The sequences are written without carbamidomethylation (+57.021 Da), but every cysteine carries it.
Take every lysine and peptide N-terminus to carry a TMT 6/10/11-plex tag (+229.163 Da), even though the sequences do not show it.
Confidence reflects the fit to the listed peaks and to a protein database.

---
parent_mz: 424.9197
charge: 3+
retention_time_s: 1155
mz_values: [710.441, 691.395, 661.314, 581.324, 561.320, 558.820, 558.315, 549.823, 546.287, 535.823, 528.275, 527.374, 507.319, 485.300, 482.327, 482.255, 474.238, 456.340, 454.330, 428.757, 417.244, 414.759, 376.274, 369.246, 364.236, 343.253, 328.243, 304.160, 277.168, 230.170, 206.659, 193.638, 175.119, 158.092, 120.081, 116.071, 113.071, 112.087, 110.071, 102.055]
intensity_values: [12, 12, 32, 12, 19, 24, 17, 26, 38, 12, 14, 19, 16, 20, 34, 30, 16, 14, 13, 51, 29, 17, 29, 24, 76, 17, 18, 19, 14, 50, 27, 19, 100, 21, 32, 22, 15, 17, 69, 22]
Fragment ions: 102.055 imm. E | 112.087 imm. R-NH3 | 158.092 y(1)-NH3 | 175.119 y(1) | 193.638 b(1) 2+ | 230.170 cleaved tag | 304.160 y(2) | 364.236 b(4) 2+ | 417.244 y(3) | 428.757 b(5) 2+ | 482.327 b(2)-NH3 | 485.300 b(6) 2+ | 528.275 y(4)-H2O | 546.287 y(4) | 549.823 b(7) 2+ | 661.314 y(5) | 710.441 b(4)-NH3
Leading candidate: RILDELER
How sure: high
Modifications: only the fixed ones
Monoisotopic mass: 1271.7400 Da
Mass error: -2.2 ppm
Bond coverage: 6 of 7
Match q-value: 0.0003
Precursor neutral mass: 1271.737 Da

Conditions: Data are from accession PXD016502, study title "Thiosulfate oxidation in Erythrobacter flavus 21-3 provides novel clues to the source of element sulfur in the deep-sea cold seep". Sample species: Qipengyuania flava. The study asks how the cold-seep bacterium Erythrobacter flavus 21-3, which lacks the Sox complex, oxidises thiosulfate and makes zero-valent sulfur. TMT proteomics compared cells grown in 2216E medium with or without 40 mM thiosulfate, harvested at 18 h and 36 h, in three biological replicates. Candidate genes were then tested with knockout mutants. Conditions of this sample: strain: 21-3; genome: CP032228; material: cells; genotype: wild type; medium: 2216E marine broth in artificial seawater. Enzyme: trypsin. MS/MS on Q Exactive Plus, fragmentation by HCD.